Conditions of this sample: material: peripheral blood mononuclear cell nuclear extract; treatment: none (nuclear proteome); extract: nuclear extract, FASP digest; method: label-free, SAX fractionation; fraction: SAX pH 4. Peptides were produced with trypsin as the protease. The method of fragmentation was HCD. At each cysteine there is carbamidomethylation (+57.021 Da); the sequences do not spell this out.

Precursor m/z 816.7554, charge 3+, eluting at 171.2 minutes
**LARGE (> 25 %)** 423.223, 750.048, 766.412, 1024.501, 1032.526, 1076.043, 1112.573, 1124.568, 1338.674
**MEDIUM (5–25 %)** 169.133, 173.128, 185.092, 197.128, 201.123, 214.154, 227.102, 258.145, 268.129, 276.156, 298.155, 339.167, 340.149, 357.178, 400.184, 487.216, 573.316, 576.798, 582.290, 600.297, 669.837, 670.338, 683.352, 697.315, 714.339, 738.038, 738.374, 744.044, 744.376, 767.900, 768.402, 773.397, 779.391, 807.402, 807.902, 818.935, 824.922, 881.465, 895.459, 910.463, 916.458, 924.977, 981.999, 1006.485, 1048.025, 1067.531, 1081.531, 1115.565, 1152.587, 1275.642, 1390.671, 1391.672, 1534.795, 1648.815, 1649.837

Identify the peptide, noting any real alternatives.
1) LSPSTNSINPVWKEEPFVFEK	99%

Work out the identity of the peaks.
int. PV-CO: 169.133
a2: 173.128
int. SP: 185.092
int. PV: 197.128
b2: 201.123
int. EP: 227.102
y2-H2O: 258.145
y2: 276.156
int. PSTN: 400.184
y3: 423.223
int. PSTNS: 487.216
y9++: 576.798
b6-H2O: 582.290
b6: 600.297
y10++: 669.837
y10++ iso1: 670.338
y19+++: 750.048
y6: 766.412
y12++: 767.900
b14-H2O++: 768.402
y13++: 824.922
y14++: 881.465
y7: 895.459
y15++: 924.977
y16++: 981.999
y8-H2O: 1006.485
y8: 1024.501
y17++: 1032.526
y18-NH3++: 1067.531
y18++: 1076.043
y19-H2O++: 1115.565
y19++: 1124.568
y9: 1152.587
y10: 1338.674
y12: 1534.795